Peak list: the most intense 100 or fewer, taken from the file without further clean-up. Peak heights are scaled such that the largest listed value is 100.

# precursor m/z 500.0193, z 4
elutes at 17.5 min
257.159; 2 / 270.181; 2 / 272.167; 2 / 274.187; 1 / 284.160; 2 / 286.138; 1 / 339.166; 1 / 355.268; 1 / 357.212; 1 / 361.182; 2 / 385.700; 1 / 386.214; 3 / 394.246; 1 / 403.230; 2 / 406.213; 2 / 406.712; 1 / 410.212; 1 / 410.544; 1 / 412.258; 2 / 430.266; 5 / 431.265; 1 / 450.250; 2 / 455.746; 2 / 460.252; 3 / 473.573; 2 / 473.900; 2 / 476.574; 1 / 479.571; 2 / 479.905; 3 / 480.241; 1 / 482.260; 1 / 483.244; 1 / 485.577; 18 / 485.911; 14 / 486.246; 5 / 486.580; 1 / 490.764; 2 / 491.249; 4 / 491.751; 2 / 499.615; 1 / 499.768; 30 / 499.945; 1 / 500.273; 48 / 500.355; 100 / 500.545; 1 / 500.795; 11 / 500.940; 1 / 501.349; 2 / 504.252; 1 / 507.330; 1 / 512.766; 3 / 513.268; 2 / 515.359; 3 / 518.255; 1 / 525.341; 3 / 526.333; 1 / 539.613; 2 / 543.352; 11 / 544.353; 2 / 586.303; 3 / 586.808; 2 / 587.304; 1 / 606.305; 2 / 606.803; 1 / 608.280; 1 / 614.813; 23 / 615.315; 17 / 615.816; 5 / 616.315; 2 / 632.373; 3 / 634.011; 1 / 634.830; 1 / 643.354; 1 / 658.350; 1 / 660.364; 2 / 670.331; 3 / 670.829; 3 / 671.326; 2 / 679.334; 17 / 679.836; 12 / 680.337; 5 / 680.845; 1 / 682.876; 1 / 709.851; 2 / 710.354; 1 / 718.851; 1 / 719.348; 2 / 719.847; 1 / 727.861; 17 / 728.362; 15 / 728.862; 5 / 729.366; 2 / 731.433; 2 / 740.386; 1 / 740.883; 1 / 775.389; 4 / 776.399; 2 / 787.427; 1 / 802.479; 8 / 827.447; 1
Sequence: KLSTLPEGFNVHRDVER
How sure: very high, 99%
Modifications: none | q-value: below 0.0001 | Source protein: oxoglutarate dehydrogenase (succinyl-transferring) (sucA, Q1CZK3) | Protein positions: 581-597 | Species: Myxococcus xanthus | Measured neutral mass: 1996.048 Da | Order taken from the database: K1-T4, H12-R13, V15-R17
Annotation:
mz,ion
403.23,y(3)
406.21,y(6)(2+)
406.71,y(6)(2+) isotope
410.21,y(10)(3+)
410.54,y(10)(3+) isotope
412.26,b(4)-H2O
430.27,b(4)
431.27,b(4) isotope
455.75,y(7)(2+)
485.58,y(12)(3+)
485.91,y(12)(3+) isotope
486.25,y(12)(3+) 2nd isotope
486.58,y(12)(3+) 3rd isotope
504.25,y(8)-NH3(2+)
512.77,y(8)(2+)
513.27,y(8)(2+) isotope
515.36,a(5)
518.26,y(4)
525.34,b(5)-H2O
543.35,b(5)
544.35,b(5) isotope
586.30,y(9)(2+)
586.81,y(9)(2+) isotope
587.30,y(9)(2+) 2nd isotope
606.31,y(10)-NH3(2+)
606.80,y(10)-NH3(2+) isotope
614.81,y(10)(2+)
615.32,y(10)(2+) isotope
615.82,y(10)(2+) 2nd isotope
616.32,y(10)(2+) 3rd isotope
670.33,y(11)-H2O(2+)
670.83,y(11)-H2O(2+) isotope
671.33,y(11)-H2O(2+) 2nd isotope
679.33,y(11)(2+)
679.84,y(11)(2+) isotope
680.34,y(11)(2+) 2nd isotope
718.85,y(12)-H2O(2+)
719.35,y(12)-NH3(2+)
719.85,y(12)-NH3(2+) isotope
727.86,y(12)(2+)
728.36,y(12)(2+) isotope
728.86,y(12)(2+) 2nd isotope
729.37,y(12)(2+) 3rd isotope

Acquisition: The sample under study is from Myxococcus xanthus DK 1622. Sample conditions: strain: DK1622 background; material: cells. Digestion of the proteins employed trypsin. Note that the data were acquired on Orbitrap Exploris 480 with HCD fragmentation.